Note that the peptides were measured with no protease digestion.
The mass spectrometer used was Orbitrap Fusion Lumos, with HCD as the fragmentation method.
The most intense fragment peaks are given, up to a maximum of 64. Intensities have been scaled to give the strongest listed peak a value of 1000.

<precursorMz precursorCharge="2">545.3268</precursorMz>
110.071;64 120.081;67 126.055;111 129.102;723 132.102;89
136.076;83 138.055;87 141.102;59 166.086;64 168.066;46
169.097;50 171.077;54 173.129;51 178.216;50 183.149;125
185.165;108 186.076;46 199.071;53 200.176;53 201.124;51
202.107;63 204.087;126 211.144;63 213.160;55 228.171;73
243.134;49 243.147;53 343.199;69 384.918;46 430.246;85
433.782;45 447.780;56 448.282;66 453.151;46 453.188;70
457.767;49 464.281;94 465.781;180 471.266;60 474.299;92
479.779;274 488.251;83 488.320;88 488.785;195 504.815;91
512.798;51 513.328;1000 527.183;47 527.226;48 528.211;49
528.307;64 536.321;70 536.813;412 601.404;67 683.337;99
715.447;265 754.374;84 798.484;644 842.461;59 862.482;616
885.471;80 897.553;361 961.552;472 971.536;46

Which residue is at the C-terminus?
Leucine or isoleucine (L/I)

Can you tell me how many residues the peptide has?
9 residues.

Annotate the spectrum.
132.102: y1 +L
488.320: y4 +RTV
601.404: y5 +I
715.447: y6 +N
862.482: y7 +M[+15.9949]
961.552: y8 +V
228.171: b2 +KV
430.246: b7 2+
479.779: b8 2+ +V
213.160: y2-H2O
798.484: y7-CH4SO
897.553: y8-CH4SO
211.144: b2-NH3
842.461: b7-NH3
471.266: b8-NH3 2+
200.176: a2
513.328: p-CH4SO 2+
536.321: p-H2O 2+
536.813: p-NH3 2+

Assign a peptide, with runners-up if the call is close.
{"KVM[+15.9949]NIRTVL": 0.99}